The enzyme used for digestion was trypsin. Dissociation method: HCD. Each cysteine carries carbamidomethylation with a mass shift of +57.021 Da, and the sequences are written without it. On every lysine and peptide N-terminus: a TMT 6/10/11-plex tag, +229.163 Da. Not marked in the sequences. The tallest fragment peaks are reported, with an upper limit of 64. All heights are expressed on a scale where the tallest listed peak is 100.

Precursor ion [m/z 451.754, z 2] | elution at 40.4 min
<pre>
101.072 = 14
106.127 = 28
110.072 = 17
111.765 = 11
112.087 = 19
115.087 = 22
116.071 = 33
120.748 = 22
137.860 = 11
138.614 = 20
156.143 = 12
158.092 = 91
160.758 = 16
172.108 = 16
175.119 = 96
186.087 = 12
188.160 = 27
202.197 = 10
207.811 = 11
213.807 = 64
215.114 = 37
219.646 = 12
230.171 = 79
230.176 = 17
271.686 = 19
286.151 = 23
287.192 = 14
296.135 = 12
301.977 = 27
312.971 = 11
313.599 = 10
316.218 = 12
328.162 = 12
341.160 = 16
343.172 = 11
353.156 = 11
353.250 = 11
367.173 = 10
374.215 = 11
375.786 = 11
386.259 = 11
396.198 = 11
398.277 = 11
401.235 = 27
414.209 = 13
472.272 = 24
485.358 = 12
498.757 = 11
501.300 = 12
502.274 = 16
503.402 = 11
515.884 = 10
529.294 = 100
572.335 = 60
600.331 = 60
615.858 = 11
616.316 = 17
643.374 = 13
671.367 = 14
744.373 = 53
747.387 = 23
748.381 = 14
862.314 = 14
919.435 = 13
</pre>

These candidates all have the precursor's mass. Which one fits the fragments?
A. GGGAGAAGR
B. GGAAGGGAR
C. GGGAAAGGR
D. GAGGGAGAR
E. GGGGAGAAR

It's A: GGGAGAAGR.

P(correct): 99%
Fragment annotation:
112.087,Imm-R-NH3
158.092,y1-NH3+
175.119,y1+
186.087,internal GGA
215.114,y2-NH3+
230.171,intact tag
286.151,y3-NH3+
287.192,b1+
316.218,a2+
374.215,y4+
401.235,b3+
414.209,y5-NH3+
472.272,b4+
501.300,a5+
502.274,y6+
529.294,b5+
572.335,a6+
600.331,b6+
616.316,y8+
643.374,a7+
671.367,b7+